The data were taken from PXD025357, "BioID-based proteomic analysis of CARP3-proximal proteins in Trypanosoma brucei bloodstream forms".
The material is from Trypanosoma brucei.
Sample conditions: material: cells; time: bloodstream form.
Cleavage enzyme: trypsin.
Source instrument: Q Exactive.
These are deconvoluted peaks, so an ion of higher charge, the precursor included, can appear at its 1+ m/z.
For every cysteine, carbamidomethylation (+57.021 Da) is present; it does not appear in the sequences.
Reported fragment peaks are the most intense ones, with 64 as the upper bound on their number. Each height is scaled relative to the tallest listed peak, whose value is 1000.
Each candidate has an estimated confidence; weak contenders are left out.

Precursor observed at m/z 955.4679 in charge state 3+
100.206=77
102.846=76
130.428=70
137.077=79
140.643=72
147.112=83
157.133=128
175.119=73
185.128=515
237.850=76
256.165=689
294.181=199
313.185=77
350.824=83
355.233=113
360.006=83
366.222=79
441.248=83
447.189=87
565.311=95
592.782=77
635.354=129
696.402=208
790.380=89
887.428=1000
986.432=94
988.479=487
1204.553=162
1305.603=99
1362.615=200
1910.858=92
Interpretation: ALAVGANVAM(ox)LGSM(ox)IAGTSETPGEYFFK
Estimated confidence: 90%
Close rivals: none in contention
Formula: C127H198N30O41S2
Theoretical neutral mass: 2863.3772 Da
Mass error: +1.6 ppm
Explained intensity: 76%
Observed mass: 2863.382 Da
Stretches of unproven order: A1-L2, G5-V8, A9-A16, S19-E20, G23-Y25
Marked peaks: 147.112 y1 | 157.133 a2 | 185.128 b2 | 256.165 b3 | 294.181 y2 | 355.233 b4 | 441.248 y3 | 447.189 internal PGEY | 696.402 b8 | 790.380 y6 | 887.428 y7 | 988.479 y8 | 1204.553 y10 | 1305.603 y11 | 1362.615 y12